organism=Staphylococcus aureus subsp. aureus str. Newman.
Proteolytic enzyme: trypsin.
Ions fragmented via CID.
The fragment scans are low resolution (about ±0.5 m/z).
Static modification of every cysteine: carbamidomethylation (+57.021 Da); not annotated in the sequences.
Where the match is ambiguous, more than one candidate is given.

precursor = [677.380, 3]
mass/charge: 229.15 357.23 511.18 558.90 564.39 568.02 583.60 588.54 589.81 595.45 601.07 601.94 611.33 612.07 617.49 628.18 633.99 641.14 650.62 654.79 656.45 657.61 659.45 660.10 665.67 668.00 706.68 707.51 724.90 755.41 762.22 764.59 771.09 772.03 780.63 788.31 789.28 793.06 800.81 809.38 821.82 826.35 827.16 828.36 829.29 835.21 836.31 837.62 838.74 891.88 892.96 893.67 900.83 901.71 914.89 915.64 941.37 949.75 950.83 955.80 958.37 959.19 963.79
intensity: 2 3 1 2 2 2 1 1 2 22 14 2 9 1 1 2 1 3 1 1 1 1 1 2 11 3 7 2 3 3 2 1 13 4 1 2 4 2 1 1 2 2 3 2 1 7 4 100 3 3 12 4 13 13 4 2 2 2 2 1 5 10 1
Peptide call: LDQPQNISIDK[+8.0142]INQFLK[+8.0142]
Conf.: 99%
Mods: a heavy SILAC label on K11 and a heavy SILAC label on K17 | Bonds covered: 7 of 16 | Residues whose order the peaks leave open: S8-K17
Peak labels:
* 611.33 = y10++
* 668.00 = y11++ +I
* 724.90 = y12++ +N
* 789.28 = y13++ +Q
* 837.62 = y14++ +P
* 901.71 = y15++ +Q
* 959.19 = y16++ +D
* 357.23 = b3 +LDQ
* 595.45 = y15-H2O+++
* 564.39 = b5-H2O
* 892.96 = y15-NH3++ or y15-H2O++